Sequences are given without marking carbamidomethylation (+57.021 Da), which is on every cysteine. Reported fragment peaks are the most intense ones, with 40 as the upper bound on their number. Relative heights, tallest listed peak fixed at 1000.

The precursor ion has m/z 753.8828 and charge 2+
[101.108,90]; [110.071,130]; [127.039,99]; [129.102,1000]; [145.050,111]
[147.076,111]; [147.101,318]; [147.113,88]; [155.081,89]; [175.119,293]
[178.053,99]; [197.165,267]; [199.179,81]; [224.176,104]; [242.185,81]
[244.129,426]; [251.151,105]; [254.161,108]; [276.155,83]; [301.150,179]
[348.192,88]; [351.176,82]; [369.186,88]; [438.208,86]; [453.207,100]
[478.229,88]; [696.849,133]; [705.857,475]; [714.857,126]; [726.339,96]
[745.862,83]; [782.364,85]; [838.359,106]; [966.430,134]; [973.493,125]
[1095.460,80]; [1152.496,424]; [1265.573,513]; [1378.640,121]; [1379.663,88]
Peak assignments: 101.108 [a1], 175.119 [y1], 224.176 [b2-H2O], 242.185 [b2], 453.207 [y3], 838.359 [y6], 966.430 [y7], 1095.460 [y8], 1152.496 [y9], 1265.573 [y10], 1378.640 [y11]
Best candidate: KIIGEQQQEYDR, probability 0.99
Mass error: +2.4 ppm
Bond coverage: 8 of 11
Observed mass: 1505.751 Da

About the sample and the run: Derived from Chlamydomonas reinhardtii. Conditions of this sample: strain: 21gr (CC-1690, mt+); genotype: wild type; material: cilia. Digestion of the proteins employed trypsin. Setup: Q Exactive HF, HCD.